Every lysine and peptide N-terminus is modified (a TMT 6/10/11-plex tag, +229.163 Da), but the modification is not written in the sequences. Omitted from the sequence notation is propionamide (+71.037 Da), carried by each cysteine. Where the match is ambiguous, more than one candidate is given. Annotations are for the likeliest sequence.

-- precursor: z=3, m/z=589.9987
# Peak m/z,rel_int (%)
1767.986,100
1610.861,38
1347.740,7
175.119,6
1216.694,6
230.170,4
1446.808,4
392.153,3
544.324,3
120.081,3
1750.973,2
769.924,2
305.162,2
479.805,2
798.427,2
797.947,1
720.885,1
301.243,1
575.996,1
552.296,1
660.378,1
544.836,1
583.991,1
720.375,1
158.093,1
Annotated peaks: 175.119 is y1; 552.296 is y4; 720.375 is y10^2+; 479.805 is b5^2+; 544.324 is b6^2+; 1216.694 is b7; 1347.740 is b8; 1446.808 is b9; 158.093 is y1-NH3; 305.162 is y2-NH3; 301.243 is a1; 583.991 is prec-H2O^3+; 1767.986 is prec; 120.081 is imm F; 230.170 is whole tag
Best candidate: VKGTNEEMVFR
P(correct): 99%
Modified residues: only the fixed ones
Elemental formula: C72[13C]8H132N18[15N]2O22S
Calculated monoisotopic mass: 1766.9755 Da
Error: -0.7 ppm
Share of listed intensity explained: 73%
Neutral mass: 1766.974 Da
Stretches of unproven order: K2-N5

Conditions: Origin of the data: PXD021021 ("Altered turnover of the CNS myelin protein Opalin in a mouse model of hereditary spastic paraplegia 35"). Organism: Mus musculus. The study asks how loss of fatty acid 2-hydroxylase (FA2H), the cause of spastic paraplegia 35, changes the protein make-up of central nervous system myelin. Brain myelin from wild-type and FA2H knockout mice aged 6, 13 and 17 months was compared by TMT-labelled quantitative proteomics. Experimental condition: material: brain myelin; mixed conditions: wild type and FA2H knockout at 6, 13 and 17 months. Protease used: trypsin. The experiment used LTQ Orbitrap Velos as its mass spectrometer. These are deconvoluted peaks, so an ion of higher charge, the precursor included, can appear at its 1+ m/z.